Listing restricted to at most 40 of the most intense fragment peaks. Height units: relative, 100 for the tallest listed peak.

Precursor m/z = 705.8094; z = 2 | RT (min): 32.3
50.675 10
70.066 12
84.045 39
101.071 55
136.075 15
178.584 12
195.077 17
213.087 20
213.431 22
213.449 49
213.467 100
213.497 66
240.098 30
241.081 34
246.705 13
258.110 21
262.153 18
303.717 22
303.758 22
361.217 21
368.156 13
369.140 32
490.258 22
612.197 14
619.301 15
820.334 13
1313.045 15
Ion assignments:
y2 +SR	262.153
y3 +V	361.217
y4 +E	490.258
y5 +E	619.301
b2 +QE	258.110
b2-H2O	240.098
b2-NH3	241.081
b3-H2O	368.156
b3-NH3	369.140
a1	101.071
immonium E-H2O	84.045
immonium Y	136.075
Putative peptide: QEQENYEEVSR
Assignment confidence: confident, 99%
PTMs: none; Monoisotopic mass: 1409.6059 Da; Intensity explained: 44%; Cleavage: one end was not made by the enzyme; Stretches of unproven order: Q1-E2, Q3-Y6, S10-R11

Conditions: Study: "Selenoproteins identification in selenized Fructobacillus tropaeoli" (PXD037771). The biological material was derived from Fructobacillus tropaeoli. The sample: strain: CRL 2034; material: cell-free extract; medium: MRSf; time: 24 h growth; extract: size-exclusion chromatography selenium peak fraction, trypsin digest. The peptides come from proteins digested with trypsin. MS/MS on Q Exactive HF, fragmentation by HCD.